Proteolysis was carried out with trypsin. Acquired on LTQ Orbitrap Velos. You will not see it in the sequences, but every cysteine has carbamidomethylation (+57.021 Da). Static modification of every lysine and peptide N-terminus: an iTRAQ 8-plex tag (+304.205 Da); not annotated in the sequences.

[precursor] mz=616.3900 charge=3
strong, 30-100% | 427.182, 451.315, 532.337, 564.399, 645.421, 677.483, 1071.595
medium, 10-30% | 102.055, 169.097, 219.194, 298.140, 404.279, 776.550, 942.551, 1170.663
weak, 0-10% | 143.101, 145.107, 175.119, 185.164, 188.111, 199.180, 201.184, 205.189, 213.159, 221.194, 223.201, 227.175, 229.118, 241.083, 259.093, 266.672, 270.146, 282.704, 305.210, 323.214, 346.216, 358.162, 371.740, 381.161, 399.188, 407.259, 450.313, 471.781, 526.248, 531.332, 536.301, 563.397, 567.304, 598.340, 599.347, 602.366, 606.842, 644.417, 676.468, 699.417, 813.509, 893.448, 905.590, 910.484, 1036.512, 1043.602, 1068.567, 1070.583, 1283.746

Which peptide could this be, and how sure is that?
VQIPAEEVIIK
Posterior probability: 0.99

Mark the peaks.
645.421 [b3] | 564.399 [y2] | 451.315 [y1] | 1071.595 [b7] | 532.337 [b2] | 677.483 [y3] | 427.182 [internal-PAEE] | 298.140 [internal-PAE] | 1170.663 [b8] | 942.551 [b6] | 404.279 [b1] | 102.055 [immonium E] | 169.097 [internal-PA] | 776.550 [y4] | 813.509 [b5] | 305.210 [whole tag] | 259.093 [internal-EE] | 199.180 [internal-II-CO] | 526.248 [internal-PAEEV] | 282.704 [y2++] | 905.590 [y5] | 1283.746 [b9] | 185.164 [internal-VI-CO] | 1043.602 [a7] | 229.118 [internal-EV] | 241.083 [internal-EE-H2O] | 227.175 [internal-II] | 358.162 [internal-EEV] | 213.159 [internal-VI]

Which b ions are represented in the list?
b1, b2, b3, b5, b6, b7, b8 and b9.

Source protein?
Cyclic nucleotide-binding domain-containing protein (PTTT1_LOCUS46692, A0A8J9SDY8), residues 45 to 55.

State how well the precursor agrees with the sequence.
That is an error of +5.0 ppm, since the calculated m/z is 616.3869.